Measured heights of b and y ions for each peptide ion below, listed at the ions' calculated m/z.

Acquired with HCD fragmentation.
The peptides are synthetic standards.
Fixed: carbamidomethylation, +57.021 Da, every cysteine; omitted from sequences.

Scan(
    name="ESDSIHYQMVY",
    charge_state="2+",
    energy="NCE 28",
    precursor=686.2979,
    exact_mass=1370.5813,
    productMz=[182.081,217.082,281.150,332.109,412.190,480.707,532.225,540.249,546.227,595.761,669.284,832.347,840.371,960.406,1040.487,1091.446,1155.514,1190.515,1242.546],
    height=[549,30,240,10,30,170,90,20,110,20,110,160,20,579,20,999,40,290,10],
    label=["y1","b2","y2","b3","y3","b8(2+)","b5","y4","b9(2+)","b10(2+)","b6","b7","y6","b8","y8","b9","y9","b10","y10"]
)

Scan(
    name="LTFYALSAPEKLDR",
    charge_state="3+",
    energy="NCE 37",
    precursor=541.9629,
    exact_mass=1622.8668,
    productMz=[175.119,215.139,290.146,379.214,403.230,414.732,458.248,514.790,531.325,550.309,596.308,631.841,660.367,705.375,755.899,757.420,828.457,915.489,1028.573,1099.611,1262.674],
    height=[360,260,50,480,80,130,160,180,220,210,10,110,100,20,10,999,320,879,310,310,70],
    label=["y1","b2","y2","y6(2+)","y3","y7(2+)","y8(2+)","y9(2+)","y4","y10(2+)","b5","y11(2+)","y5","y12(2+)","y13(2+)","y6","y7","y8","y9","y10","y11"]
)

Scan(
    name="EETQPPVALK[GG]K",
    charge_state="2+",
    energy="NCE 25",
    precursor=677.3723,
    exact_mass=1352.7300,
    productMz=[147.113,259.092,360.140,389.251,433.777,488.199,502.335,548.330,573.372,585.251,769.493,866.546,994.604,1095.652],
    height=[20,80,40,30,210,80,20,30,60,10,100,999,30,30],
    label=["y1","b2","b3","y2","y7(2+)","b4","y3","y9(2+)","y4","b5","y6","y7","y8","y9"]
)

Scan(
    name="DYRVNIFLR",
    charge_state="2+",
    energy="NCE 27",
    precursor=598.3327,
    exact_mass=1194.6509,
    productMz=[175.119,459.288,540.819,662.398,761.467,908.462,1021.547],
    height=[40,10,999,20,20,20,30],
    label=["y1","y7(2+)","y8(2+)","y5","y6","b7","b8"]
)

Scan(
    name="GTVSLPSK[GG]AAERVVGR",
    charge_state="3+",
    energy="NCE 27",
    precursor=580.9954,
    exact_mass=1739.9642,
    productMz=[159.076,345.177,429.251,458.261,593.836,642.363,698.905,742.421,791.955],
    height=[20,40,10,10,20,999,140,430,90],
    label=["b2","b4","y8(2+)","b5","y10(2+)","y11(2+)","y12(2+)","y13(2+)","y14(2+)"]
)

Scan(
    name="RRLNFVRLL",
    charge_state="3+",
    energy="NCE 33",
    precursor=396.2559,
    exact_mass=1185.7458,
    productMz=[132.102,157.108,213.650,245.186,270.672,324.216,344.206,393.740,401.287,426.294,437.779,471.791,500.355,515.830,647.424,761.467,786.473,874.551],
    height=[396,293,17,138,190,34,448,431,999,103,17,52,999,69,517,258,52,138],
    label=["y1","b2(2+)","b3(2+)","y2","b4(2+)","y5(2+)","b5(2+)","b6(2+)","y3","b3","y7(2+)","b7(2+)","y4","y8(2+)","y5","y6","b6","y7"]
)

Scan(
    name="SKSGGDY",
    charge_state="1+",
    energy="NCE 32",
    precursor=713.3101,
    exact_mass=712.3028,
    productMz=[182.081,216.134,297.108,303.166,354.130,360.188,411.151,417.209,498.183,532.236,626.278],
    height=[280,999,350,450,150,160,120,220,509,759,230],
    label=["y1","b2","y2","b3","y3","b4","y4","b5","y5","b6","y6"]
)

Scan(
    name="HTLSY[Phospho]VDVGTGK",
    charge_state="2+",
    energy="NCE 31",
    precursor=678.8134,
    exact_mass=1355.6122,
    productMz=[147.113,204.134,239.114,305.182,352.198,362.203,439.230,461.272,576.299,675.367,682.260,781.328,896.355,918.397,995.423,1005.429,1052.445,1118.513,1153.493,1210.514,1219.561],
    height=[260,430,999,220,120,649,30,839,200,140,90,60,500,120,140,410,90,699,20,70,370],
    label=["y1","y2","b2","y3","b3","y4","b4","y5","y6","y7","b5","b6","b7","y8","b8","y9","b9","y10","b10","b11","y11"]
)

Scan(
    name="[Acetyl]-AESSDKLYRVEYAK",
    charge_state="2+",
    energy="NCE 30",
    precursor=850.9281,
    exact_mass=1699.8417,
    productMz=[147.113,218.150,243.098,381.213,585.338,660.825,686.367,729.883,742.357,777.875,794.404,928.489,1041.573,1092.532,1169.668,1320.643,1371.727],
    height=[789,230,569,689,749,490,350,999,410,509,390,629,599,350,430,559,420],
    label=["y1","y2","b2","y3","y9(2+)","b11(2+)","y11(2+)","y12(2+)","b12(2+)","b13(2+)","y13(2+)","y7","y8","b9","y9","b11","y11"]
)

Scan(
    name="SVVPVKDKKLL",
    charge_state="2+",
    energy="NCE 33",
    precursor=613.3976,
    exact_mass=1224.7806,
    productMz=[132.102,187.108,245.186,286.176,372.753,373.281,383.229,422.287,470.813,482.297,491.308,501.376,520.347,547.850,616.403,725.419,744.498,843.566,853.514,940.619,981.609,1039.687],
    height=[20,999,100,150,20,50,20,30,749,20,30,100,200,70,70,30,140,50,20,460,20,40],
    label=["y1","b2","y2","b3","y6(2+)","y3","b4","y7(2+)","y8(2+)","b5","b9(2+)","y4","y9(2+)","b10(2+)","y5","b7","y6","y7","b8","y8","b9","y9"]
)

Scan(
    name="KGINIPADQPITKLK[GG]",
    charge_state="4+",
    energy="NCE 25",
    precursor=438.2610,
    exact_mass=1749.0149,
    productMz=[207.129,261.156,271.845,299.208,302.195,312.197,374.240,405.229,407.263,408.903,413.251,502.335,526.335,564.325,603.382,612.851,694.425,716.466,809.452,813.519,937.510,941.578,1056.605,1127.642],
    height=[10,140,10,80,20,60,100,10,280,130,829,100,859,30,579,999,70,80,60,649,40,20,60,30],
    label=["b4(2+)","y1","y6(3+)","b3","y4(2+)","b6(2+)","y2","b8(2+)","y6(2+)","y10(3+)","b4","y3","b5","y9(2+)","y4","y10(2+)","b7","y5","b8","y6","b9","y7","y8","y9"]
)

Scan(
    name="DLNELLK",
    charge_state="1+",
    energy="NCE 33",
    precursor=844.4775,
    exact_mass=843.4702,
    productMz=[147.113,229.118,260.197,343.161,373.281,472.204,502.324,585.288,616.366,698.372,729.451],
    height=[120,140,190,290,240,999,90,320,120,80,90],
    label=["y1","b2","y2","b3","y3","b4","y4","b5","y5","b6","y6"]
)

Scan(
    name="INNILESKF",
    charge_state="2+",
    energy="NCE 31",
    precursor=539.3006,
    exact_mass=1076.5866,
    productMz=[166.086,228.134,294.181,342.177,381.213,455.261,510.256,623.340,736.424,784.420,850.467,964.510],
    height=[320,929,250,999,739,150,410,799,290,100,539,629],
    label=["y1","b2","y2","b3","y3","b4","y4","y5","y6","b7","y7","y8"]
)